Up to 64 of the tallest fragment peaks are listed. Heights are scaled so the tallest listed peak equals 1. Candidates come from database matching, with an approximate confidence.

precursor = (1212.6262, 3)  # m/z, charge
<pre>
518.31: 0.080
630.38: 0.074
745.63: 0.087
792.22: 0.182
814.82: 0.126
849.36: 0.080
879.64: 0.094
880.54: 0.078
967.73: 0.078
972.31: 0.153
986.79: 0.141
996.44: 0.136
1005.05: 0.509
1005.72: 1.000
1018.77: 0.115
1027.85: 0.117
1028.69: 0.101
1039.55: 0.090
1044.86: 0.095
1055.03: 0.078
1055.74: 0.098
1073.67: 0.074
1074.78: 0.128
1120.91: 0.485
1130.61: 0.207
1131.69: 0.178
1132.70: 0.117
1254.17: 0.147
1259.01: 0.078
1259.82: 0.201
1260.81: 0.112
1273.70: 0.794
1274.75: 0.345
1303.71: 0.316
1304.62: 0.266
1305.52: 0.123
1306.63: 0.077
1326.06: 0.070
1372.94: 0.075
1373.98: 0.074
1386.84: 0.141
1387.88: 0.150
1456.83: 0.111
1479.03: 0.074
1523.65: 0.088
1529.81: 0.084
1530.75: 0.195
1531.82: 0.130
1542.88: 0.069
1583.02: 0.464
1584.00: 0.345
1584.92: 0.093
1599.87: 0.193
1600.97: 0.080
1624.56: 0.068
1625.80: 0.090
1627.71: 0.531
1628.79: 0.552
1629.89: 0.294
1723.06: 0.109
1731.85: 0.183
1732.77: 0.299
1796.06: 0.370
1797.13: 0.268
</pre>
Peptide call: AIHDALEEFYNPQVPESLPLLEGSLQNLETLR (prob. 99%)
Calculated monoisotopic mass: 3634.8519 Da
Precursor error: +1.3 ppm
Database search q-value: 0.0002
Organism: Bdellovibrio bacteriovorus
Measured neutral mass: 3634.857 Da
Peak assignments: 518.31 = y4, 630.38 = y11²⁺, 745.63 = y6, 792.22 = y14²⁺, 814.82 = b14²⁺, 879.64 = b8, 986.79 = y8, 1005.05 = y18²⁺, 1018.77 = b18-H2O²⁺, 1027.85 = b18²⁺, 1055.03 = y19²⁺, 1055.74 = y9-H2O, 1073.67 = y9, 1130.61 = y10, 1131.69 = y10 13C, 1259.82 = y11, 1260.81 = y11 13C, 1303.71 = b11, 1304.62 = b11 13C, 1326.06 = b24²⁺, 1372.94 = y12, 1373.98 = y12 13C, 1583.02 = y14, 1584.00 = y14 13C, 1599.87 = a14, 1624.56 = b29²⁺, 1627.71 = b14, 1628.79 = b14 13C, 1731.85 = b31²⁺

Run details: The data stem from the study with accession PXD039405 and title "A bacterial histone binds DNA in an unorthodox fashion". Conditions of this sample: organism: Bdellovibrio bacteriovorus; material: cells; extract: sucrose gradient top fraction (soluble cytosolic proteins); method: LTQ Orbitrap Velos, CID, 120 min stepped gradient. Proteolysis was carried out with trypsin. Method used for fragmentation: CID. Fragments were measured at unit resolution, so match them within 0.5 m/z.